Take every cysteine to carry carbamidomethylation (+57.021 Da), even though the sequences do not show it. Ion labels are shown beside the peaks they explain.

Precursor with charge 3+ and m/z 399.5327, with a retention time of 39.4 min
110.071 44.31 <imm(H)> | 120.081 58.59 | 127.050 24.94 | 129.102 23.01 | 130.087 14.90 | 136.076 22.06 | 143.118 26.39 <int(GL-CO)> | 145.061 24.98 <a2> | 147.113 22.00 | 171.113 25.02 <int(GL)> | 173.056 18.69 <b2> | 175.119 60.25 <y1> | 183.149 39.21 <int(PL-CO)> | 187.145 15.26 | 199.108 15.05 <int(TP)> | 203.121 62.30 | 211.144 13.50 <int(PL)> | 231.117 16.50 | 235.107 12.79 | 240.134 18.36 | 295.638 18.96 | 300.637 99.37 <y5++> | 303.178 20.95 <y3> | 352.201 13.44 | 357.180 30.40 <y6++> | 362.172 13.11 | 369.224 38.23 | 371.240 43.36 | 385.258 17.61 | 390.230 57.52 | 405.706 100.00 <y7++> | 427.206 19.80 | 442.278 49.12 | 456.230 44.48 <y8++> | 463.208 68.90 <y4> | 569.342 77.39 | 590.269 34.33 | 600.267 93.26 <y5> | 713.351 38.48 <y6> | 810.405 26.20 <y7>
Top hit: DGLTPLHCGAR
Estimated confidence: confident, 99%
Modified residues: only the fixed ones | Mass error: -0.4 ppm | Intensity explained: 54% | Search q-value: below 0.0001 | Residues the ladder does not order: D1-G2, G9-A10

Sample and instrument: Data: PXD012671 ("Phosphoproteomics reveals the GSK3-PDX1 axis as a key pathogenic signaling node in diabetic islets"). Species listed for the study: Homo sapiens and Mus musculus. Sample details: material: pancreatic islets. The peptides result from digestion with trypsin. Peptides were fragmented with HCD and the spectra were recorded on Q Exactive.